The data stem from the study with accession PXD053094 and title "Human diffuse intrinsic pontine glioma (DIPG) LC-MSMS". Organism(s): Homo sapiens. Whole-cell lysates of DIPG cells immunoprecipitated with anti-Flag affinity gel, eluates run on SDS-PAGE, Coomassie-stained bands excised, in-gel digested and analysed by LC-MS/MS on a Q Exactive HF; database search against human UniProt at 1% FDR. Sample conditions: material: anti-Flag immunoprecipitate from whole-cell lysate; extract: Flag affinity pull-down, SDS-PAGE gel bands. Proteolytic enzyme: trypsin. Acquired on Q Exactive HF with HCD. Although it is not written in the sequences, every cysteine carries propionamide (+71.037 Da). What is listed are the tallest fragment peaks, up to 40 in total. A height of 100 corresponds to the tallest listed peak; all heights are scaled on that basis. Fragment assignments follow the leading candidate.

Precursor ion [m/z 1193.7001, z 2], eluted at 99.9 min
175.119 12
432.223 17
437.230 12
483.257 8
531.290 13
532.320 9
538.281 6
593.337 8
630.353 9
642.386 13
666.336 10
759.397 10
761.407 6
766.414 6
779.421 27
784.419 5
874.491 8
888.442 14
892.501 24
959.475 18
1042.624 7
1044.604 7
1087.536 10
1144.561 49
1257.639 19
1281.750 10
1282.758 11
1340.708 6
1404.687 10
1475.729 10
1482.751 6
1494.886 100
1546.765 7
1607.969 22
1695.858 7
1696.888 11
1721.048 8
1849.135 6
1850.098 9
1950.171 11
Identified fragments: 175.119 [y1]; 532.320 [y4]; 1042.624 [y9]; 642.386 [y11^2]; 1494.886 [y14]; 1607.969 [y15]; 1721.048 [y16]; 1849.135 [y17]; 1950.171 [y18]; 437.230 [b3]; 538.281 [b4]; 666.336 [b5]; 779.421 [b6]; 892.501 [b7]; 761.407 [b6-H2O]; 874.491 [b7-H2O]
Rank 1: IWHTQLLPGGLQGLILNPIFR
Confidence in the match: high
Formula: C114H180N30O26
Mass error: +7.2 ppm
Explained intensity: 50%
Organism: Homo sapiens
Observed mass: 2385.386 Da